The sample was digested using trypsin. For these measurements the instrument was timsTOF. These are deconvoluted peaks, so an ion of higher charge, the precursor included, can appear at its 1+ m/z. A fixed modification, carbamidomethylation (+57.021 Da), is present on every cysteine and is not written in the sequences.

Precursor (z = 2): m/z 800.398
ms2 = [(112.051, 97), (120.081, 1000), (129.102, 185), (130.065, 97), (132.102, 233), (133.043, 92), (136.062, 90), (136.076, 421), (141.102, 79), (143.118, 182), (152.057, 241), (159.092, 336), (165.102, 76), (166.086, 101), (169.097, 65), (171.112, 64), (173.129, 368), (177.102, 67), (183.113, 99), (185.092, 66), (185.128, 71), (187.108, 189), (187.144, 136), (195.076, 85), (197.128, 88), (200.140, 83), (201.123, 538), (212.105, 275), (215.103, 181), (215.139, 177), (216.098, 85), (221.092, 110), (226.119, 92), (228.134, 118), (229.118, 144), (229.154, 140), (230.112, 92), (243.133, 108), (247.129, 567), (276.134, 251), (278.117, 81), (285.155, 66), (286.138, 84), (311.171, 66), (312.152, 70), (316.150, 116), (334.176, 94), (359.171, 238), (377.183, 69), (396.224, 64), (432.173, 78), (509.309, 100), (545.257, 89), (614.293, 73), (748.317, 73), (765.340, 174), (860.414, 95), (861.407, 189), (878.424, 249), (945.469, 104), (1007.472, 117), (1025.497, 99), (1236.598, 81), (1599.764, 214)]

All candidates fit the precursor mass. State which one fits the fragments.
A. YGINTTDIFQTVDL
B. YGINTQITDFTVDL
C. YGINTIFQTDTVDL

A. b and y ions with a match: 7 for A, 4 for B and 4 for C.

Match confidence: 99%
Labelled peaks: imm(F) = 120.081 | y1+ = 132.102 | imm(Y) = 136.076 | b2+ = 221.092 | y2-H2O+ = 229.118 | y2+ = 247.129 | internal GIN = 285.155 | internal TVD = 316.150 | b3+ = 334.176 | internal FQT-H2O = 359.171 | internal FQT = 377.183 | internal NTTD = 432.173 | b7-NH3+ = 748.317 | b7+ = 765.340 | b8-H2O+ = 860.414 | b8-NH3+ = 861.407 | b8+ = 878.424 | b9-H2O+ = 1007.472 | b9+ = 1025.497 | b11-H2O+ = 1236.598